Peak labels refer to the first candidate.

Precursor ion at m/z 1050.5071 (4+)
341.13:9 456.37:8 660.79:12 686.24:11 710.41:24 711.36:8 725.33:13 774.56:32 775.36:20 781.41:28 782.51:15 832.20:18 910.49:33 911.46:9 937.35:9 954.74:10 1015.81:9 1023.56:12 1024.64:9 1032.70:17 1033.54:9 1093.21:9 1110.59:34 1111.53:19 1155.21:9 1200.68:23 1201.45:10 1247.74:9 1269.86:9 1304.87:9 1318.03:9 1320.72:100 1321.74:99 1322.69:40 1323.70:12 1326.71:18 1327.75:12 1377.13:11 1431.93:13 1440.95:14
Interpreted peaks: 710.41: y5 | 781.41: y6 +A | 910.49: y7 +E | 1023.56: y8 +I | 1110.59: y9 +S | 1320.72: y11 +PI | 774.56: y13(2+) +VK | 832.20: y14(2+) +D | 1015.81: y27(3+) | 1326.71: b24(2+) | 660.79: b18(3+) or y11(2+) | 711.36: y5 isotope | 782.51: y6 isotope | 911.46: y7 isotope | 1024.64: y8 isotope | 1111.53: y9 isotope | 1321.74: y11 isotope
Candidates:
* NPFNKPNIETGENHN(+0.98)GQSISNENDVKPISIEAPQFYR (0.40)
* NPFNKPNIETGENHNGQSISNEN(+0.98)DVKPISIEAPQFYR (0.15)
* NPFNKPNIETGENHNGQSISN(+0.98)ENDVKPISIEAPQFYR (0.05)
* NPFNKPNIETGEN(+0.98)HNGQSISNENDVKPISIEAPQFYR (0.05)
Precursor neutral mass: 4197.999 Da

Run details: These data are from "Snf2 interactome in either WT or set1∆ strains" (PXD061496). Sample origin: Saccharomyces cerevisiae. The sample: material: Snf2-GFP affinity purification; extract: GFP nanobody pull-down, in-gel trypsin digest. Digestion of the proteins employed trypsin. What were the spectra measured on? Orbitrap Fusion. The fragment scans are low resolution (about ±0.5 m/z).